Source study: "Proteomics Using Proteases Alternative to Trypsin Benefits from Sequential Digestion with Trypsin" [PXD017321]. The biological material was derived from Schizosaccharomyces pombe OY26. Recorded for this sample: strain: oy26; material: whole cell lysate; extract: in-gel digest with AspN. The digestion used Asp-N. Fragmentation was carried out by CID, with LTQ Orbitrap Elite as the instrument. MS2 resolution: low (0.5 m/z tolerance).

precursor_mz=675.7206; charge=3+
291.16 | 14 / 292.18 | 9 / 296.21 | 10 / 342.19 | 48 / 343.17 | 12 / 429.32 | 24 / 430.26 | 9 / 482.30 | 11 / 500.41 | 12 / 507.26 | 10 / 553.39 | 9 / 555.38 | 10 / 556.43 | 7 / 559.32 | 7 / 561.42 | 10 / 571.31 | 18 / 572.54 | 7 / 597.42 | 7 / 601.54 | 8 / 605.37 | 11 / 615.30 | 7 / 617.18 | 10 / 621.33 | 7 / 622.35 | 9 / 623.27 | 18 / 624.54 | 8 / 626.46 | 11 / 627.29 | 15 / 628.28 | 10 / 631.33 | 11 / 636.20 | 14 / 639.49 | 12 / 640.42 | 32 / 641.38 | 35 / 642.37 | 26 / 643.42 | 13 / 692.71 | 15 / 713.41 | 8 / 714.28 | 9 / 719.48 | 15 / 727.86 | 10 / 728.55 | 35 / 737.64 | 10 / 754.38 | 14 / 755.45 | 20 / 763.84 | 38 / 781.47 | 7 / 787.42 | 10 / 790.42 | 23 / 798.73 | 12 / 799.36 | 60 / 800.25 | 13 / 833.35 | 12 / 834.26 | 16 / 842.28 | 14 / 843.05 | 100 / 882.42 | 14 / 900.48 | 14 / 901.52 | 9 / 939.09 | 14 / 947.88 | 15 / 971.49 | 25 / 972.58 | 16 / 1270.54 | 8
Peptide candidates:
1. DGTTSVIILAGEILAAASPLL: 0.99
PTMs: none
Calculated mass: 2024.1405 Da
Matched intensity: 38%
Backbone bonds with an ion: 9 of 20
From protein: T-complex protein 1 subunit gamma (cct3, O74341)
Location: 91-111
Species: Schizosaccharomyces pombe
Fragment annotation: 342.19 (y3) | 429.32 (y4) | 430.26 (y4 13C) | 482.30 (y5-H2O) | 500.41 (y5) | 571.31 (y6) | 642.37 (y7) | 643.42 (y7 13C) | 692.71 (b14 2+) | 727.86 (b15 2+) | 754.38 (b16-H2O 2+) | 755.45 (y8) | 763.84 (b16 2+) | 787.42 (b8) | 799.36 (b17 2+) | 900.48 (b9) | 901.52 (b9 13C) | 971.49 (b10) | 972.58 (b10 13C) | 1270.54 (b13)